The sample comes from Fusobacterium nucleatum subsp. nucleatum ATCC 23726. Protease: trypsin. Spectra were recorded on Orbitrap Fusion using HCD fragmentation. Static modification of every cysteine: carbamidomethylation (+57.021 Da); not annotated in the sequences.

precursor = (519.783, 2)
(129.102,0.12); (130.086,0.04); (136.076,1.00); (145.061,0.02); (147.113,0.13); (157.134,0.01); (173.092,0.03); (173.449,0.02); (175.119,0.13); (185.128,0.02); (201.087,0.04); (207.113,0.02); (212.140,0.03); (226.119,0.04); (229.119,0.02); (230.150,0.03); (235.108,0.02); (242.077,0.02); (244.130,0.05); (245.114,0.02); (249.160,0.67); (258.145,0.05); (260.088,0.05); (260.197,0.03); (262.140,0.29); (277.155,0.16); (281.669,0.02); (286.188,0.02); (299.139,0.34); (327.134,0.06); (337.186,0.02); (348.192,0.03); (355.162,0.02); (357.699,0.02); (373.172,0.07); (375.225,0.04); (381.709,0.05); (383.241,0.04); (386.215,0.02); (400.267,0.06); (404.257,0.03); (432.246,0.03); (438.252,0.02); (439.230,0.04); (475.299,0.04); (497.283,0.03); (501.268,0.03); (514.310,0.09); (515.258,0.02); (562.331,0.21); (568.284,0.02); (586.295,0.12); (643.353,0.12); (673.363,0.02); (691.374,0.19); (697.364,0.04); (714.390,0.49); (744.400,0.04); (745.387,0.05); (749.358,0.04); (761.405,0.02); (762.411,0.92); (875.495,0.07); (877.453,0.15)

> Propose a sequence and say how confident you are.
YIAESATKR
How sure: firm

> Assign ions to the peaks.
immonium Y = 136.076, internal IA-CO = 157.134, internal AT = 173.092, y1 = 175.119, internal IA = 185.128, internal AE = 201.087, internal TK-H2O = 212.140, internal TK = 230.150, a2 = 249.160, b2 = 277.155, y5++ = 281.669, y2-NH3 = 286.188, y6-H2O++ = 337.186, b3 = 348.192, y7++ = 381.709, y8++ = 438.252, y4 = 475.299, y5 = 562.331, y6-H2O = 673.363, y6 = 691.374, y7-H2O = 744.400, y7-NH3 = 745.387, y7 = 762.411, y8 = 875.495

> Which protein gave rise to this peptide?
Peptidase S8/S53 domain-containing protein (HMPREF0397_1983, D5RFJ8), residues 653 to 661.

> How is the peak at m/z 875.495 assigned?
Peak at m/z 875.495, assigned y8: the last 8 residues (IAESATKR), charge 1+.

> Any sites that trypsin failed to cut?
Uncut after K8; total 1.

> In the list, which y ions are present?
y1, y4, y5, y6, y7 and y8.